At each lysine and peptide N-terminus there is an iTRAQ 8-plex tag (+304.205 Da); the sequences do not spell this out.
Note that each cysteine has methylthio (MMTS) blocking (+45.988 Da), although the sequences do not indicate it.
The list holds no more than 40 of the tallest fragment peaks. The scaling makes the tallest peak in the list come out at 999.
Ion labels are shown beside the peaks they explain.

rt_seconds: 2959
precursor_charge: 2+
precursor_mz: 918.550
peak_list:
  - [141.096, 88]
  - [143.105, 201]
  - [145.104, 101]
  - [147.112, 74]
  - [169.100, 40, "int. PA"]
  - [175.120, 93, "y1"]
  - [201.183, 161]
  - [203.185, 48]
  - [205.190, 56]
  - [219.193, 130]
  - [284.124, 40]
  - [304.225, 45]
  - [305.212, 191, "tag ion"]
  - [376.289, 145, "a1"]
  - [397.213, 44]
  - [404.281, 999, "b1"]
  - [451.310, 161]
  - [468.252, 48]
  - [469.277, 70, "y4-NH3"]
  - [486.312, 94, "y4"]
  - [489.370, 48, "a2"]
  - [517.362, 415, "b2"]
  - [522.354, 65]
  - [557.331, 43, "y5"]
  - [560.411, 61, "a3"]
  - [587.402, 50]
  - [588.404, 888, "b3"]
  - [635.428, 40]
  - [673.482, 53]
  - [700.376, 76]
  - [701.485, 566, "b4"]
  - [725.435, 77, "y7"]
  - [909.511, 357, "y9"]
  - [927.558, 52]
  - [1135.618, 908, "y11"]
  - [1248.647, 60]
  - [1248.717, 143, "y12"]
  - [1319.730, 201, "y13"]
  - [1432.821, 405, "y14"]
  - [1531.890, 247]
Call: VLALPEPSPAAPTLR - very high
Mods: only the fixed ones | Explained intensity: 76% | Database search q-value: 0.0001 | Precursor neutral mass: 1835.085 Da

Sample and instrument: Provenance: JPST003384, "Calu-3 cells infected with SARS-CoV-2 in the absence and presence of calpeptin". The biological material was derived from Homo sapiens. Sample conditions: strain: Calu-3; material: cells. Cleaved with trypsin. Acquisition was done on TripleTOF 5600.